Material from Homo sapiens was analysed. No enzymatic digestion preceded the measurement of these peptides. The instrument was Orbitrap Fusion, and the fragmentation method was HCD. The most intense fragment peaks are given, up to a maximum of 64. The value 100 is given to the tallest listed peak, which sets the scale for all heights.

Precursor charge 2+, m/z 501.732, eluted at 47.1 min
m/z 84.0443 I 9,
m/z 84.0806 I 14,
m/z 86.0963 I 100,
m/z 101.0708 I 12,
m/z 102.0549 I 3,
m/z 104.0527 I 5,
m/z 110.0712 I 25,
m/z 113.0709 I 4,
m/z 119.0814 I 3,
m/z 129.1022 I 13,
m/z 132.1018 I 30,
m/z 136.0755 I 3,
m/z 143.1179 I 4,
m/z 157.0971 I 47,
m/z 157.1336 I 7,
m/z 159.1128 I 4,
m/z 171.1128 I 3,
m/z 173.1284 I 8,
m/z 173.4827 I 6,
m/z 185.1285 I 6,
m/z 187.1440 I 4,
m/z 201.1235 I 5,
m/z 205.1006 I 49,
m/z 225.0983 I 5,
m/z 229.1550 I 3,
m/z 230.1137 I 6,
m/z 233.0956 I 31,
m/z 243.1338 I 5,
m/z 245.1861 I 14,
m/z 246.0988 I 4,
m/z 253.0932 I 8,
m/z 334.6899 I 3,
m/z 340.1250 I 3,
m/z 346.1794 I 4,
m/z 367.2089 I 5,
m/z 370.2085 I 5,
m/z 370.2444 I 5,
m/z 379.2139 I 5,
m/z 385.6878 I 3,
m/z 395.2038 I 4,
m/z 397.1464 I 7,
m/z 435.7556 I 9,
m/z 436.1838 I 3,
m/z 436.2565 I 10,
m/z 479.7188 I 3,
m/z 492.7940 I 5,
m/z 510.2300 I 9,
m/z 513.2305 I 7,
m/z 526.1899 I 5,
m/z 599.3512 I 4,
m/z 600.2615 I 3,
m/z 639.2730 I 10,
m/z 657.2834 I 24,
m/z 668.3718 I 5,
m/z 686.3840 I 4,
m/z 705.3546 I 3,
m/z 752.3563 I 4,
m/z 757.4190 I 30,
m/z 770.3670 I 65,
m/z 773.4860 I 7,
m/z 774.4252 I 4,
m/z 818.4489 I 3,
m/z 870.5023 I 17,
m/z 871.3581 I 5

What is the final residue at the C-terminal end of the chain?
Leucine or isoleucine, i.e. L/I.

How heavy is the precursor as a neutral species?
Neutral mass: 1001.449 Da; formula: (m/z − 1.00728) × 2.

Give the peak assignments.
132.1018 -> y1, 513.2305 -> y4, 600.2615 -> y5, 657.2834 -> y6, 770.3670 -> y7, 385.6878 -> y7 2+, 233.0956 -> b2, 346.1794 -> b3, 871.3581 -> b8, 436.1838 -> b8 2+, 243.1338 -> y2-H2O, 639.2730 -> y6-H2O, 752.3563 -> y7-H2O, 205.1006 -> a2, 143.1179 -> int LG-CO, 171.1128 -> int LG, 225.0983 -> int SH, 253.0932 -> int HD, 340.1250 -> int SHD, 395.2038 -> int LGSH, 397.1464 -> int GSHD, 84.0443 -> E-H2O immonium, 86.0963 -> L/I immonium, 102.0549 -> E immonium, 104.0527 -> M immonium, 110.0712 -> H immonium

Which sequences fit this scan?
TMLGSHDEL
Match confidence: almost certain
Likely also present: KQITQSALL (2+, m/z 501.30): 245.1861 -> y2, 370.2444 -> b3, 599.3512 -> b5, 686.3840 -> b6, 757.4190 -> b7, 870.5023 -> b8